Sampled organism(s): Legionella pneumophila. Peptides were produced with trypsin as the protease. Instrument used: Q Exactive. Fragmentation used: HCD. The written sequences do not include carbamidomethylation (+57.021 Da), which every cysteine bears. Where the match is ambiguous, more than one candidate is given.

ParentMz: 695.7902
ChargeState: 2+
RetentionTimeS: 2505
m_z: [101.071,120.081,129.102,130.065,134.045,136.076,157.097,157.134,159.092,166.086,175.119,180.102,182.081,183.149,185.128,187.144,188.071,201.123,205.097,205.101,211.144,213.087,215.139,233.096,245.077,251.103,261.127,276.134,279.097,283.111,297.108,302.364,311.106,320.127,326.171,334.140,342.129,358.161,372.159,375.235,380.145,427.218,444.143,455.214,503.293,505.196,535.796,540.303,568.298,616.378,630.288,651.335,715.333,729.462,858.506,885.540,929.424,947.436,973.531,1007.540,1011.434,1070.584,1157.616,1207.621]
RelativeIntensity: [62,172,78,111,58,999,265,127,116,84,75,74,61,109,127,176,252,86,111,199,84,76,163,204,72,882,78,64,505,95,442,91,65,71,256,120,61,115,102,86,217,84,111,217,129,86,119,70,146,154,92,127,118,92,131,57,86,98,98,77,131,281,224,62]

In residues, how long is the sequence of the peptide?
A total of 11 residues.

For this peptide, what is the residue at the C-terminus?
D = aspartate.

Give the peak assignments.
134.05 [y1], 297.11 [y2], 444.14 [y3], 1011.43 [y8], 279.10 [b2], 380.15 [b3], 947.44 [b8], 929.42 [b8-H2O], 251.10 [a2], 326.17 [internal PLD], 358.16 [internal LDE], 427.22 [internal TPLD], 455.21 [internal PLDE], 505.20 [internal DELM(ox)], 568.30 [internal PLDEL], 715.33 [internal PLDELM(ox)], 136.08 [Y immonium]

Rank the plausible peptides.
1. DYTPLDELM(ox)YD (confidence 99%)

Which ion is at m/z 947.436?
The m/z 947.436 peak is b8, meaning the first 8 residues (DYTPLDEL), charge 1+.

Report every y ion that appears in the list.
y1, y2, y3 and y8.

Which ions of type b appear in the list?
b2, b3 and b8.

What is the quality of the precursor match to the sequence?
+0.9 ppm, based on a calculated m/z of 695.7896.